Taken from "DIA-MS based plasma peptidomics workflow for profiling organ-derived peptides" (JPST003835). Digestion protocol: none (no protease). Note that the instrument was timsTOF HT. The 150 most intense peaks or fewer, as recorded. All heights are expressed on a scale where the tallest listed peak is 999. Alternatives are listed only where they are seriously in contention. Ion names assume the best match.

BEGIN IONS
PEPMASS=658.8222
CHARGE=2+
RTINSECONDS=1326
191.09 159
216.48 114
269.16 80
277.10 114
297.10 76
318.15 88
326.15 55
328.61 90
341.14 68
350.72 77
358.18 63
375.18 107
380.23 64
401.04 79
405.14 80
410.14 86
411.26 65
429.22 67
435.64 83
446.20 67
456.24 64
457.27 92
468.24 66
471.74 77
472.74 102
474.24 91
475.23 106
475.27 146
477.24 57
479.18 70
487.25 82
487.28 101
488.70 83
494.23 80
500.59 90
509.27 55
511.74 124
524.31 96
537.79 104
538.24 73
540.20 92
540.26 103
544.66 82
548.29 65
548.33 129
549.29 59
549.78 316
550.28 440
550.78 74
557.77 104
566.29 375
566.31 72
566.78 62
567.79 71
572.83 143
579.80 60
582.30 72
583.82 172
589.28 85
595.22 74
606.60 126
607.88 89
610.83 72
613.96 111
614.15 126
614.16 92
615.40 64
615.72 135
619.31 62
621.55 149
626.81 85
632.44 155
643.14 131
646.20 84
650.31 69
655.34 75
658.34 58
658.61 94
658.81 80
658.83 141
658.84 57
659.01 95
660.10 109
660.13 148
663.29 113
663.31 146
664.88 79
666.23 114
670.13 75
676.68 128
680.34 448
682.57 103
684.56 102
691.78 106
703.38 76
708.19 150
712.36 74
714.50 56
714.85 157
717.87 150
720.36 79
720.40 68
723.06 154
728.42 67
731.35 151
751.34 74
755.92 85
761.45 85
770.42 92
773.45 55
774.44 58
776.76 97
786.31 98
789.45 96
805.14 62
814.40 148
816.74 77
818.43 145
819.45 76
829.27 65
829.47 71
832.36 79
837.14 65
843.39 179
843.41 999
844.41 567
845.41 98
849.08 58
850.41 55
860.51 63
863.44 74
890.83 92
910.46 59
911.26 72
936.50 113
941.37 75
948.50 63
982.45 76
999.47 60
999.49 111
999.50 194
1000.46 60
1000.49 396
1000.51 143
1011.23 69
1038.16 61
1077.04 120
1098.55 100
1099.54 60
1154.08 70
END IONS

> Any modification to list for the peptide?
None.

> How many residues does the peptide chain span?
A total of 12 residues.

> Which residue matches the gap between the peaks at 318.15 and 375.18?
The gap equals 57.03 and corresponds to glycine (G), which has a residue mass of 57.02.

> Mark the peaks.
843.41 is y(7), 844.41 is y(7) isotope, 680.34 is y(6), 566.29 is y(5), 549.78 is y(10)^2+, 191.09 is a(2), 663.31 is y(6)-17, 999.49 is y(9), 375.18 is b(4), 1098.55 is y(10), 845.41 is y(7) 2nd isotope, 474.24 is b(5), 318.15 is b(3), 471.74 is y(8)^2+, 982.45 is y(9)-17, 751.34 is b(7), 650.31 is precursor-17^2+, 548.29 is y(5)-18, 456.24 is b(5)-18, 619.31 is b(6)-18, 509.27 is y(4)

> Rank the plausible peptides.
1. SMVGVYNGKTFN, probability 99%

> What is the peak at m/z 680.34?
You are looking at y(6) at m/z 680.34, which corresponds to the last 6 residues (NGKTFN), charge 1+.

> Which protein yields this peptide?
Small ribosomal subunit protein uS19 (Rps15, P62843), residues 92 to 103.